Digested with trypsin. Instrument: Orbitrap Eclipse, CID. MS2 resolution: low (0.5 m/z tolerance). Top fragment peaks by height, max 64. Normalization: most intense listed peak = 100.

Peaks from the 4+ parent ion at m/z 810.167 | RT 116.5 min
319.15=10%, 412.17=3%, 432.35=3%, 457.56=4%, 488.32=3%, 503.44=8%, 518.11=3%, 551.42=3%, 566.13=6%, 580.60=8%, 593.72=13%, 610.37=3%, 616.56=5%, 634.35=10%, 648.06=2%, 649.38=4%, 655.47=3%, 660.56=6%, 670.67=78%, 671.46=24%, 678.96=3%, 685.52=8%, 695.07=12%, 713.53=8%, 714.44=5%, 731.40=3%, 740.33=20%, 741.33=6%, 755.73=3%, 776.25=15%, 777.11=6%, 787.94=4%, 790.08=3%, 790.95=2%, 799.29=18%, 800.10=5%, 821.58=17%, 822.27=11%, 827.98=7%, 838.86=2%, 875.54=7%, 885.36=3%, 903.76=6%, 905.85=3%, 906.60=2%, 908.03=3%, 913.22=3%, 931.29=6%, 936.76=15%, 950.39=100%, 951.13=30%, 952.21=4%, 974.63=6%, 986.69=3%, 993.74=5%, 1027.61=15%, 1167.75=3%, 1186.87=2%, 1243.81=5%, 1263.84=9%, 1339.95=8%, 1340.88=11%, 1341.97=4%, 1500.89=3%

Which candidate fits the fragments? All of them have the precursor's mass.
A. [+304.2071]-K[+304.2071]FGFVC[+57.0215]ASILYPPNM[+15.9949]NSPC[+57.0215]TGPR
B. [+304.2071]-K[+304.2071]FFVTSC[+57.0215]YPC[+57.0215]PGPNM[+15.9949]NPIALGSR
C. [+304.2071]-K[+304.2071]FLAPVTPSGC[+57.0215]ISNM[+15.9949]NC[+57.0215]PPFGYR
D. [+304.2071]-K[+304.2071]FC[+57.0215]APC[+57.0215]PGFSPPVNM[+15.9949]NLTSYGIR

B fits best.

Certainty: 99%
Ion assignments: 319.15 = y3 | 432.35 = y4 | 503.44 = y5 | 566.13 = b4^2 | 593.72 = y11^2 | 670.67 = y13^2 | 713.53 = y7 | 714.44 = y7 M+1 | 740.33 = b7^2 | 799.29 = y15^2 | 821.58 = b8^2 | 950.39 = b10^2 | 974.63 = y9 | 1339.95 = y13